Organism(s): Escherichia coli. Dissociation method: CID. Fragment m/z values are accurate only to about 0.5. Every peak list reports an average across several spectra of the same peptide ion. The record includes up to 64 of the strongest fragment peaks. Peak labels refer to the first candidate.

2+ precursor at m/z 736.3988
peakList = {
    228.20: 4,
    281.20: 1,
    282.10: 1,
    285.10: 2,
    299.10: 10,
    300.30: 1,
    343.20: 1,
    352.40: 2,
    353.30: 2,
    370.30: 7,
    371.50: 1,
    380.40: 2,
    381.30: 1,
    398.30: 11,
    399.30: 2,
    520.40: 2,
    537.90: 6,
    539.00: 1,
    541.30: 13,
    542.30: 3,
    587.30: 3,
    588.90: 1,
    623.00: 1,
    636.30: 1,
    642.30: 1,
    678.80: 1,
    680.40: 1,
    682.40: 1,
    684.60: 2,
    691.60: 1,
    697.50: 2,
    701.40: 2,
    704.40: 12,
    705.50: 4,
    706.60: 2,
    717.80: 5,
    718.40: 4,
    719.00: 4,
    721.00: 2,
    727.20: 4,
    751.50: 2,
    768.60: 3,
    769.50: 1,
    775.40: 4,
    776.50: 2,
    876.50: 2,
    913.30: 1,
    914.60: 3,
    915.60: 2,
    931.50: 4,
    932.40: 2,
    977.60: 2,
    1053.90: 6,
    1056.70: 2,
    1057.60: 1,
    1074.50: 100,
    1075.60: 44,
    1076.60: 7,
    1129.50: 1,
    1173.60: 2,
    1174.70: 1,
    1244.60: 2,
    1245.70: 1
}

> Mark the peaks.
541.30 y5, 704.40 y6, 775.40 y7, 876.50 y8, 1074.50 y10, 537.90 y10^2, 587.30 y11^2, 299.10 b3, 398.30 b4, 768.60 b8, 931.50 b9, 1056.70 y10-H2O, 914.60 b9-NH3, 370.30 a4, 399.30 b4 13C, 542.30 y5 13C, 705.50 y6 13C, 769.50 b8 13C, 776.50 y7 13C, 915.60 b9-NH3 13C, 932.40 b9 13C, 1075.60 y10 13C

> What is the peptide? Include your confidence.
* LNAVPTTAYPTPAR, 0.99

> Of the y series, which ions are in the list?
y5, y6, y7, y8, y10 and y11.

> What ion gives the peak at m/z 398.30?
m/z: 398.30 | Ion: b4 | Description: the first 4 residues (LNAV), charge 1+

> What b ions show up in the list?
b3, b4, b8 and b9.

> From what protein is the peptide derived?
dTDP-4-dehydrorhamnose reductase (rfbD, P37760), residues 246 to 259.